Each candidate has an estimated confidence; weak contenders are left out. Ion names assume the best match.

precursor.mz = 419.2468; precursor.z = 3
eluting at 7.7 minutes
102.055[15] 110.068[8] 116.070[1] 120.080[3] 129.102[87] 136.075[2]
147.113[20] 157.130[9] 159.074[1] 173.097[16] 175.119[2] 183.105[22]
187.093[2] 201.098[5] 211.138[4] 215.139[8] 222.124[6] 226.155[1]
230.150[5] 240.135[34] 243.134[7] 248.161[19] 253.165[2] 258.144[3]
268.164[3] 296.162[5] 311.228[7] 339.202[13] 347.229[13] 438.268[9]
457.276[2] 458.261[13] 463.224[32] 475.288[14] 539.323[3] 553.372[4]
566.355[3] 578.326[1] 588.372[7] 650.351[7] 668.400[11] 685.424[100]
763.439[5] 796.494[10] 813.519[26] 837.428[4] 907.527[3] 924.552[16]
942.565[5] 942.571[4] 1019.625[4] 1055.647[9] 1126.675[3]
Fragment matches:
| m/z | ion |
|---|---|
| 147.113 | y1 +K |
| 248.161 | y2 +T |
| 347.229 | y3 +V |
| 475.288 | y4 +Q |
| 588.372 | y5 +I |
| 685.424 | y6 +P |
| 813.519 | y7 +K |
| 942.565 | y8 +E |
| 1055.647 | y9 +L |
| 1126.675 | y10 +A |
| 129.102 | y1-H2O |
| 230.150 | y2-H2O |
| 116.070 | y2-NH3²⁺ |
| 457.276 | y4-H2O |
| 458.261 | y4-NH3 |
| 668.400 | y6-NH3 |
| 796.494 | y7-NH3 |
| 924.552 | y8-H2O |
| 296.162 | b3-H2O |
| 650.351 | b6-H2O |
| 763.439 | b7-H2O |
| 102.055 | a1 |
| 215.139 | internal LE-CO |
| 226.155 | internal KP |
| 240.135 | internal EK-H2O |
| 243.134 | internal LE |
| 258.144 | internal EK |
| 339.202 | internal PIQ |
| 438.268 | internal PIQV |
| 539.323 | internal PIQVT |
Possible peptides:
- EALEKPIQVTK (0.99)
Mods: none; Formula: C56H98N14O18; Calculated monoisotopic mass: 1254.7184 Da; Mass error: +0.2 ppm; Share of listed intensity explained: 76%; Backbone bonds with an ion: 10 of 10; Neutral mass: 1254.719 Da; Stretches of unproven order: none

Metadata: Protease: trypsin.